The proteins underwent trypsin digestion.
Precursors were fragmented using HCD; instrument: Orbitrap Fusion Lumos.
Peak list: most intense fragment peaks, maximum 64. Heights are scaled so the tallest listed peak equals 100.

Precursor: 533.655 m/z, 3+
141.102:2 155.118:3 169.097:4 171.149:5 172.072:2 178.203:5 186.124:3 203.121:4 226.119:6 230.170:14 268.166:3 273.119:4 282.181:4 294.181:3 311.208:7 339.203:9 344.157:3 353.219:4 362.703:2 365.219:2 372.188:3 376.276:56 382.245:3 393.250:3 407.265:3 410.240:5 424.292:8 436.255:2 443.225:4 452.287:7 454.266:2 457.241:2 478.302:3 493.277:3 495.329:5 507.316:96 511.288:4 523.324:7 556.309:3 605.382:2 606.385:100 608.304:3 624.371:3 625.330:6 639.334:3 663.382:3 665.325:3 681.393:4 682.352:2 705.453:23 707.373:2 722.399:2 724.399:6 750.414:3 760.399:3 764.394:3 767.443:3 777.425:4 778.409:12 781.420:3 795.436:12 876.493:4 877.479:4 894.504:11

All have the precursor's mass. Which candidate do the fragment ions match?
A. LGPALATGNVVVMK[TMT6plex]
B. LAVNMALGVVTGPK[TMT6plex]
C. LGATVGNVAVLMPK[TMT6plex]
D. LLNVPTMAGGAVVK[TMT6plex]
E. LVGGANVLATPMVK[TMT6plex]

A, peptide LGPALATGNVVVMK[TMT6plex]. Matched fragment ions of the b and y series: 12 for A, 1 for B, 1 for C, 1 for D and 2 for E.

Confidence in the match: firm, 99%
Labelled peaks:
376.276,y1
507.316,y2
606.385,y3
705.453,y4
268.166,b3
339.203,b4
452.287,b5
523.324,b6
624.371,b7
681.393,b8
795.436,b9
894.504,b10
663.382,b8-H2O
777.425,b9-H2O
778.409,b9-NH3
876.493,b10-H2O
877.479,b10-NH3
311.208,a4
424.292,a5
495.329,a6
767.443,a9
141.102,int. PA-CO
169.097,int. PA
172.072,int. GN
226.119,int. GPA
273.119,int. TGN
282.181,int. PAL
344.157,int. ATGN
353.219,int. PALA
372.188,int. TGNV
454.266,int. PALAT
511.288,int. PALATG
230.170,tag ion